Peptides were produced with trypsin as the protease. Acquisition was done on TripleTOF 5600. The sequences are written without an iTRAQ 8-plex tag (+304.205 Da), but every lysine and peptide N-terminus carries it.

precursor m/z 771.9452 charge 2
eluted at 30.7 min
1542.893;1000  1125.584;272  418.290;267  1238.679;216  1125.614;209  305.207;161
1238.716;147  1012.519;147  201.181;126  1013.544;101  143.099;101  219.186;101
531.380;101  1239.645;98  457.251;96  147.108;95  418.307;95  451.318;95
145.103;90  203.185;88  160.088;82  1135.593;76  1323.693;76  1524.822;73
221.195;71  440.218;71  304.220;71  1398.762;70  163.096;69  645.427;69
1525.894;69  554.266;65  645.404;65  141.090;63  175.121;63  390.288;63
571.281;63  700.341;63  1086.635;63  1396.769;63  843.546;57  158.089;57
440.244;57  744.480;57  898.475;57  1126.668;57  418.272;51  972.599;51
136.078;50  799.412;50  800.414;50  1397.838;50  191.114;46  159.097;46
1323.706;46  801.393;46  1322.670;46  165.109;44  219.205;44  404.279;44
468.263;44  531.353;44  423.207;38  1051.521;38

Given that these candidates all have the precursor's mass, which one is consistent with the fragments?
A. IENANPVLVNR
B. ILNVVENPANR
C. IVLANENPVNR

Option B. Matching the b and y ions to the spectrum gives 3 for A, 14 for B and 3 for C.

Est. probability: 99%
Annotation: 175.121 -> y1 +R, 457.251 -> y4 +PAN, 700.341 -> y6 +EN, 799.412 -> y7 +V, 898.475 -> y8 +V, 1012.519 -> y9 +N, 1125.614 -> y10 +L, 418.290 -> b1 +I, 531.380 -> b2 +L, 645.427 -> b3 +N, 744.480 -> b4 +V, 843.546 -> b5 +V, 972.599 -> b6 +E, 1086.635 -> b7 +N, 158.089 -> y1-NH3, 440.218 -> y4-NH3, 554.266 -> y5-NH3, 1542.893 -> p, 800.414 -> y7 isotope